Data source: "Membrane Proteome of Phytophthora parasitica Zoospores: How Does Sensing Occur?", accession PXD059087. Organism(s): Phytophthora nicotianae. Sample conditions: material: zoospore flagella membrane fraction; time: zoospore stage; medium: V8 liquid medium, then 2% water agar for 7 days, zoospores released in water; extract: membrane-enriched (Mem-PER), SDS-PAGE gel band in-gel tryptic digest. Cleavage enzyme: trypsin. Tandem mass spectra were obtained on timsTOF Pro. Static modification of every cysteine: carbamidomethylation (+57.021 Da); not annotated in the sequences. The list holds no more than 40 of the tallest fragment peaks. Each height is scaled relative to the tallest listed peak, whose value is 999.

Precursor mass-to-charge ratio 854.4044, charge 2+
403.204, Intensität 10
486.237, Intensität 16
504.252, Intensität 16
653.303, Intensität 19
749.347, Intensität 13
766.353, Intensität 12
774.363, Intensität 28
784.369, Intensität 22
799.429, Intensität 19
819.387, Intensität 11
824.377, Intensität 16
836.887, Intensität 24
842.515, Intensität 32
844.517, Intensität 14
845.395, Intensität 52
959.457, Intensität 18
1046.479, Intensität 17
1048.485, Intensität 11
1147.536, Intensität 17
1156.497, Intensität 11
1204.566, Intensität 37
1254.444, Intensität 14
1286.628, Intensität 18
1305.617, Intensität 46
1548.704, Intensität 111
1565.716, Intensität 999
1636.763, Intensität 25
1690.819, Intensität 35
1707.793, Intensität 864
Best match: AAPYTGTSCSSTLTYK
Est. probability: 99%
PTMs: only the fixed ones
Molecular formula: C73H114N18O27S
Monoisotopic mass: 1706.7822 Da
Precursor error: +7.1 ppm
Share of listed intensity explained: 91%
Bond coverage: 8 of 15
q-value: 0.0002
Peptide ends: one end was not made by the enzyme
Peak labels: [(403.204, "b4"), (486.237, "b5-H2O"), (504.252, "b5"), (653.303, "y12(2+)"), (749.347, "b8"), (774.363, "y14-H2O(2+)"), (799.429, "y7"), (845.395, "prec-H2O(2+)"), (959.457, "y8"), (1046.479, "y9"), (1147.536, "y10"), (1204.566, "y11"), (1305.617, "y12"), (1548.704, "y14-NH3"), (1565.716, "y14"), (1636.763, "y15"), (1707.793, "prec")]